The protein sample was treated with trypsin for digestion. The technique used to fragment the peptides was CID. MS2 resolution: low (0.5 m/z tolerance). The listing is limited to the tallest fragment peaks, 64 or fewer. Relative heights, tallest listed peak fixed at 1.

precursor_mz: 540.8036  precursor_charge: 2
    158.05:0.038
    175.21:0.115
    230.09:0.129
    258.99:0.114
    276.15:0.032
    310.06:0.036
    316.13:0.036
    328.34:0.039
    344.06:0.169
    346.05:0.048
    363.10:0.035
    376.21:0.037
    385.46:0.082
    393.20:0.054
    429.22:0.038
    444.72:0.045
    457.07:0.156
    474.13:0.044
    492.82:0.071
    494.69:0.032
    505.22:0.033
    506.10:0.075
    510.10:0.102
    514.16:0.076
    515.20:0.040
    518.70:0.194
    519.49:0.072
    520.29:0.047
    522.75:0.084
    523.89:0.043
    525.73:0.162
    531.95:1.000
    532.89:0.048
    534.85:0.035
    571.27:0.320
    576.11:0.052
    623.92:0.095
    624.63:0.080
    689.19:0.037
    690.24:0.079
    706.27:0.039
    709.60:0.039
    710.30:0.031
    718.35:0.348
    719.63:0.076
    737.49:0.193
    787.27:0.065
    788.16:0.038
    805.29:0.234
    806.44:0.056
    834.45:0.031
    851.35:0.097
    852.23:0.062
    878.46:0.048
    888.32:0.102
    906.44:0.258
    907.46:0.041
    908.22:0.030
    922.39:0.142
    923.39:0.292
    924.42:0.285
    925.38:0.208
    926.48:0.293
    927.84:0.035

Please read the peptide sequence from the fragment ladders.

Given a precursor m/z of 540.8036 and a charge of 2+, the neutral mass equals 1079.593 Da.

The y series is read from the C-terminus and starts from water plus a proton (19.018):
y1 175.21: +156.19 = R
y2 276.15: +100.94 = T
y3 363.10: +86.95 = S
y4 510.10: +147.00 = F
y6 737.49: +227.39 = a gap that may be A + R, or L/I + N, or Q + V (this step gives no order)
From: last y ion; to: whole peptide (MH+); difference: 343.11 = N with the terminal +229.16

Stepping through the b ions from the N-terminus, beginning from a proton (1.007):
b1 344.06: +343.05 = N with the terminal +229.16
b2 457.07: +113.01 = L/I
b3 571.27: +114.20 = N
b4 718.35: +147.08 = F
b5 805.29: +86.94 = S
b6 906.44: +101.15 = T
(MH+ - H2O) less the final b ion: 156.15 = R

The spectrum matches (tmt)-NLNFSTR, whose calculated mass is 1079.593 Da. Caveat: nothing in these steps tells L from I.

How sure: firm
Ion assignments: [(175.21, "y1 +R"), (276.15, "y2 +T"), (363.10, "y3 +S"), (510.10, "y4 +F"), (737.49, "y6 +LN"), (344.06, "b1 +(tmt)-N"), (457.07, "b2 +L"), (571.27, "b3 +N"), (718.35, "b4 +F"), (805.29, "b5 +S"), (906.44, "b6 +T"), (158.05, "y1-NH3"), (258.99, "y2-NH3"), (346.05, "y3-NH3"), (787.27, "b5-H2O"), (888.32, "b6-H2O"), (316.13, "a1"), (429.22, "a2"), (878.46, "a6"), (531.95, "precursor-H2O^2"), (788.16, "b5-H2O M+1"), (806.44, "b5 M+1"), (907.46, "b6 M+1")]